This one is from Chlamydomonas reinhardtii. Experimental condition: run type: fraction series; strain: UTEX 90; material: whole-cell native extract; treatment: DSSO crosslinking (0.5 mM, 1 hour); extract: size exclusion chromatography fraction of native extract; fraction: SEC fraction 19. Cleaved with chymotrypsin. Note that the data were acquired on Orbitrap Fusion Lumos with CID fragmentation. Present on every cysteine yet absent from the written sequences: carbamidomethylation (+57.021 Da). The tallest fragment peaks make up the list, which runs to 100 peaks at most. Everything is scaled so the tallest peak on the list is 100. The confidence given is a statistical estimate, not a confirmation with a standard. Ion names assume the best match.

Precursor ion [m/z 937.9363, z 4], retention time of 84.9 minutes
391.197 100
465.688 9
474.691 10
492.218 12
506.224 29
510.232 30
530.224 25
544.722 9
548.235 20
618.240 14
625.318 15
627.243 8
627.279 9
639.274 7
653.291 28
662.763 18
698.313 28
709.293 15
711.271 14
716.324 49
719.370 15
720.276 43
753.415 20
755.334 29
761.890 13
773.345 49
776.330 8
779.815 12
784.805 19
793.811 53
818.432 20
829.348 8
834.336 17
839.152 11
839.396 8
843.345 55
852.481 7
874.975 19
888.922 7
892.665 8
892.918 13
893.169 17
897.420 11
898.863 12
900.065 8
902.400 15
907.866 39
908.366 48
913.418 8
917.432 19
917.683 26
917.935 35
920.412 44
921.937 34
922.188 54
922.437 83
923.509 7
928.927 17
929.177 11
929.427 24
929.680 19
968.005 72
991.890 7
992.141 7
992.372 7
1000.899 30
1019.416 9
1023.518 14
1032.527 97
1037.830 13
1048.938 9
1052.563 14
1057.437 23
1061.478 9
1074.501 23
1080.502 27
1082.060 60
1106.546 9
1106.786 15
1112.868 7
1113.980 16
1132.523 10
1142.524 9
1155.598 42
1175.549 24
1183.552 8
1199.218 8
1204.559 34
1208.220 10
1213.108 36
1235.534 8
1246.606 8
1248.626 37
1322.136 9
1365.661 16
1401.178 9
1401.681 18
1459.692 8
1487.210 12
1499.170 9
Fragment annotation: 625.318 is y5; 753.415 is y6 +K; 852.481 is y7 +V; 923.509 is y8 +A; 1052.563 is y9 +E; 761.890 is y13++; 818.432 is y14++ +L; 874.975 is y15++ +L; 968.005 is y17++ +GE; 1032.527 is y18++ +E; 1082.060 is y19++ +V; 1155.598 is y20++ +F; 1213.108 is y21++ +D; 1248.626 is y22++ +A; 1322.136 is y23++ +M(ox); 1365.661 is y24++ +S; 1401.178 is y25++ +A; 1487.210 is y27++ +GD; 1080.502 is y29+++ +EH; 1142.524 is y31+++ +AD; 1175.549 is y32+++ +V; 1204.559 is y33+++ +S; 510.232 is b5; 639.274 is b6 +E; 776.330 is b7 +H; 474.691 is b9++ +GD; 1019.416 is b10 +A; 627.243 is b12++ +SM(ox); 662.763 is b13++ +A; 720.276 is b14++ +D; 793.811 is b15++ +F; 843.345 is b16++ +V; 907.866 is b17++ +E; 1000.899 is b19++ +GE; 1057.437 is b20++ +L; 1113.980 is b21++ +L; 1235.534 is b23++ +NE; 1023.518 is y18-H2O++; 492.218 is b5-H2O; 465.688 is b9-H2O++; 544.722 is b11-H2O++; 618.240 is b12-H2O++; 711.271 is b14-H2O++; 784.805 is b15-H2O++; 834.336 is b16-H2O++; 898.863 is b17-H2O++; 991.890 is b19-H2O++; 921.937 is prec-CH4SO++++; 908.366 is b17++ isotope; 922.188 is prec-CH4SO++++ isotope; 922.437 is prec-CH4SO++++ 2nd isotope; 1401.681 is y25++ isotope
Putative peptide: HSVADEHGDASM(ox)ADFVEGELLNEQVEAVKKVSEY - 99%
Modified residues: oxidation on M12
Formula: C160H246N42O60S
Theoretical neutral mass: 3747.7210 Da
Bond coverage: 24 of 33
Source protein: Ferritin (Fer1, Q8LRU1)
Neutral mass: 3747.716 Da
Order not fixed by the main ion series: A4-D5, G8-D9, G18-E19, N22-E23, Q24-V25, K30-Y34